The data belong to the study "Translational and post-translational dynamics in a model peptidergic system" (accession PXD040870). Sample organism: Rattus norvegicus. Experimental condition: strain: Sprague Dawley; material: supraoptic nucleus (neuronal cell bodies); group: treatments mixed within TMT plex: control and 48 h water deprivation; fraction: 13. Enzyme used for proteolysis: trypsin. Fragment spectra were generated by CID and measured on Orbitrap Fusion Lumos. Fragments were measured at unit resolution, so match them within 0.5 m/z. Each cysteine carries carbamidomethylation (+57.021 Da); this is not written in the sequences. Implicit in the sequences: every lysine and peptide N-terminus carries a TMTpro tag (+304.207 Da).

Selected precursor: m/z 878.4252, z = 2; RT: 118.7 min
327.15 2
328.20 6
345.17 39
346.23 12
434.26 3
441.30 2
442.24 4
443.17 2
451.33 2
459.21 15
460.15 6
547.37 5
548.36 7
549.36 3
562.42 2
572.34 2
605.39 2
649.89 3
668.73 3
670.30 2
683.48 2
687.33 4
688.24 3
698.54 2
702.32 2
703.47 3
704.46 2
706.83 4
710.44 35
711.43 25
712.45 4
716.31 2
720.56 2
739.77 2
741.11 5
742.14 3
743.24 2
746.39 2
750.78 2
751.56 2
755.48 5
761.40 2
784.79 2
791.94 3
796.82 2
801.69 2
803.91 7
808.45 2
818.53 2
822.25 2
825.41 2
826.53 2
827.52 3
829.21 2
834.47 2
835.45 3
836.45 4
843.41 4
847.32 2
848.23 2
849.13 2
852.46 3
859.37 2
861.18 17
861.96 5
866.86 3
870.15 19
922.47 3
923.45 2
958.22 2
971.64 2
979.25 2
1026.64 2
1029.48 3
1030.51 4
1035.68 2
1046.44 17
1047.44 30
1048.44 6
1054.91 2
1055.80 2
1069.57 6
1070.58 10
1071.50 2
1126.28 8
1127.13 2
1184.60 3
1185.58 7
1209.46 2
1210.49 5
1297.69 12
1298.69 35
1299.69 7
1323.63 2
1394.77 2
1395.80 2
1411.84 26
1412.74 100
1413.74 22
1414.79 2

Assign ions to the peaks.
345.17	y3
459.21	y4
572.34	y5
687.33	y6
1046.44	y9
434.26	b1
547.37	b2
710.44	b3
922.47	b5
1069.57	b6
1184.60	b7
1297.69	b8
1411.84	b9
328.20	y3-NH3
442.24	y4-NH3
1029.48	y9-NH3
870.15	precursor-NH3++
443.17	y4-NH3 M+1
460.15	y4 M+1
923.45	b5 M+1

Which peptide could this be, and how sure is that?
ELYPDFDLNPND [very high]

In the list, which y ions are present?
y3, y4, y5, y6 and y9.